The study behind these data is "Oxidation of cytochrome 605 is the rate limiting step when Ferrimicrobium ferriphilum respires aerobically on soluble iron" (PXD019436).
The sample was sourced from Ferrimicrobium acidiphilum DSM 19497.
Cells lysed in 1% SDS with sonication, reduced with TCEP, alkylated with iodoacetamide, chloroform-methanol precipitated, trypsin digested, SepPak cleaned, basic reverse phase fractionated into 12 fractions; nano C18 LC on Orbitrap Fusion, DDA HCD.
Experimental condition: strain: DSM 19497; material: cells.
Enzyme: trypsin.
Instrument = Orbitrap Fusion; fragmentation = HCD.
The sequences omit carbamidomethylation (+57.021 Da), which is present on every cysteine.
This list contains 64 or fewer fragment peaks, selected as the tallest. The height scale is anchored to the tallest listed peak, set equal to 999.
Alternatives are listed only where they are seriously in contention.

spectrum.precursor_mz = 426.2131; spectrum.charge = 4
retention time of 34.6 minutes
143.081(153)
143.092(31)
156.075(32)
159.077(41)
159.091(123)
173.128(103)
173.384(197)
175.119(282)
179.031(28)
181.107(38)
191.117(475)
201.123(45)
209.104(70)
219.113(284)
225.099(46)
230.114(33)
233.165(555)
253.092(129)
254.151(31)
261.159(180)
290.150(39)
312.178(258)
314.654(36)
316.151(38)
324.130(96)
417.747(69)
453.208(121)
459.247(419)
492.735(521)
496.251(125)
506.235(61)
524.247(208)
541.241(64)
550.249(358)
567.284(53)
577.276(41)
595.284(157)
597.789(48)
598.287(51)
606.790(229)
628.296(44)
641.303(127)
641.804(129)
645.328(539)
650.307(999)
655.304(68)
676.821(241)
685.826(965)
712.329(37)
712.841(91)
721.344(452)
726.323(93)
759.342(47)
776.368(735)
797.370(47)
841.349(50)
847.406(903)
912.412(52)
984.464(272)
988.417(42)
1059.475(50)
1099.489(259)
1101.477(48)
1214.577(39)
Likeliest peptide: IFAASLDHAMWFHR (confidence 99%)
Elemental formula: C80H112N22O18S
Mass error: -0.7 ppm
Bonds covered: 12 of 13
From protein: Acyl-CoA thioesterase 2 (tesB, A0A0D8FYP1)
Location: 221-234
Organism: Ferrimicrobium acidiphilum
Measured neutral mass: 1700.823 Da
Order taken from the database: I1-F2
Peaks accounted for:
* 175.12 = y1+
* 312.18 = y2+
* 459.25 = y3+
* 645.33 = y4+
* 776.37 = y5+
* 847.41 = y6+
* 984.46 = y7+
* 492.74 = y7++
* 1099.49 = y8+
* 550.25 = y8++
* 606.79 = y9++
* 650.31 = y10++
* 685.83 = y11++
* 721.34 = y12++
* 261.16 = b2+
* 628.30 = y4-NH3+
* 314.65 = y4-NH3++
* 759.34 = y5-NH3+
* 541.24 = y8-H2O++
* 597.79 = y9-H2O++
* 641.30 = y10-H2O++
* 676.82 = y11-H2O++
* 233.17 = a2+
* 143.08 = int(AA)
* 159.08 = int(AS)
* 173.13 = int(SL-CO)
* 181.11 = int(HA-CO)
* 191.12 = int(FA-CO)
* 201.12 = int(SL)
* 209.10 = int(HA)
* 219.11 = int(FA)
* 225.10 = int(DH-CO)
* 230.11 = int(AAS)
* 253.09 = int(DH)
* 290.15 = int(FAA)
* 316.15 = int(SLD)
* 324.13 = int(DHA)
* 453.21 = int(SLDH)
* 159.09 = immonium W
* 598.29 = y9-H2O++ M+1
* 641.80 = y10-H2O++ M+1